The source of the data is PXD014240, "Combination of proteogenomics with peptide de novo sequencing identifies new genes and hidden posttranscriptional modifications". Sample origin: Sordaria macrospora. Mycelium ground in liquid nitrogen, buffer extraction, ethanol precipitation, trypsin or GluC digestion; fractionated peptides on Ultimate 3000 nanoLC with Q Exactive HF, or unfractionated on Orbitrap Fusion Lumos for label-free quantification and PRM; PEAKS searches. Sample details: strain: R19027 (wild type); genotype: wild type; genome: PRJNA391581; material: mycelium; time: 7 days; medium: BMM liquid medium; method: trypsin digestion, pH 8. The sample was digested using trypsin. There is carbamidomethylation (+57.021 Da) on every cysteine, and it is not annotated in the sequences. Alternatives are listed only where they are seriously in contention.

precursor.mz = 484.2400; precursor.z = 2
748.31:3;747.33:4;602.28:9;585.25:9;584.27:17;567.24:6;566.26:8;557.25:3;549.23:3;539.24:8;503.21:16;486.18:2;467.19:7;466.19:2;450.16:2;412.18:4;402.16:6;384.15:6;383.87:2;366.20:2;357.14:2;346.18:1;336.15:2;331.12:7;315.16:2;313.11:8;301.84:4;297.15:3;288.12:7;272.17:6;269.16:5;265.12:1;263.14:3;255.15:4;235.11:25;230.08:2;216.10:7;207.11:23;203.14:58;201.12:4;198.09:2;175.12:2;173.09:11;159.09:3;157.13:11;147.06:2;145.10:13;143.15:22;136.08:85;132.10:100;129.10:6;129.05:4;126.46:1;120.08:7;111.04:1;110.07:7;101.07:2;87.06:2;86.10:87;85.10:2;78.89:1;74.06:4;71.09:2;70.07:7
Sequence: TADNTVYAL
Conf.: confident, 99%
Other possibilities: none close
Molecular formula: C42H66N10O16; Monoisotopic mass: 966.4658 Da; Cleavages seen: 7 of 8; Peptide ends: one end was not made by the enzyme; Residues the ladder does not order: T1-A2
Fragment matches:
m/z 132.10: y1+
m/z 203.14: y2+
m/z 366.20: y3+
m/z 173.09: b2+
m/z 288.12: b3+
m/z 402.16: b4+
m/z 503.21: b5+
m/z 602.28: b6+
m/z 384.15: b4-H2O+
m/z 486.18: b5-NH3+
m/z 584.27: b6-H2O+
m/z 585.25: b6-NH3+
m/z 747.33: b7-H2O+
m/z 748.31: b7-NH3+
m/z 74.06: a1+
m/z 145.10: a2+
m/z 198.09: int. NT-H2O
m/z 201.12: int. TV
m/z 207.11: int. YA-CO
m/z 216.10: int. NT
m/z 230.08: int. DN
m/z 235.11: int. YA
m/z 263.14: int. VY
m/z 297.15: int. NTV-H2O
m/z 313.11: int. DNT-H2O
m/z 315.16: int. NTV
m/z 331.12: int. DNT
m/z 86.10: L/I immonium
m/z 87.06: N immonium
m/z 136.08: Y immonium